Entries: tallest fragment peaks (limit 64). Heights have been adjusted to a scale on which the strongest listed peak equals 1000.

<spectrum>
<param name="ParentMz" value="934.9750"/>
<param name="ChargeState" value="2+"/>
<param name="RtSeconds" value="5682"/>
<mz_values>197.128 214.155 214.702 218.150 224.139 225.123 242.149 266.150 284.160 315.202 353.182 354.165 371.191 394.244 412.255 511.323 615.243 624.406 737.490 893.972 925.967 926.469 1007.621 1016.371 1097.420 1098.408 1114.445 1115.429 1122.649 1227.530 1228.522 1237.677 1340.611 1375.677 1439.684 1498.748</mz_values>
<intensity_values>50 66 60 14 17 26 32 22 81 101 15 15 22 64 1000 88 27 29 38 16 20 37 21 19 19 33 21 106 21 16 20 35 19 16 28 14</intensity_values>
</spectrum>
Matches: no peptide assigned
Precursor neutral mass: 1867.935 Da

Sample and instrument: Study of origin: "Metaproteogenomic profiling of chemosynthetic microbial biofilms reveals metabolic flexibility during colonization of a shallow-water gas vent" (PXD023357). Conditions of this sample: organism: microbial mat metagenome (Epsilon- and Gammaproteobacteria); material: filamentous microbial biofilm; setting: shallow-water marine gas vent, about 3 m depth; extract: total protein, Laemmli buffer and urea, in-gel trypsin digest; method: label-free nanoLC-MS/MS, C18, Q Exactive HF, data-dependent acquisition. Peptides were generated by digestion with trypsin.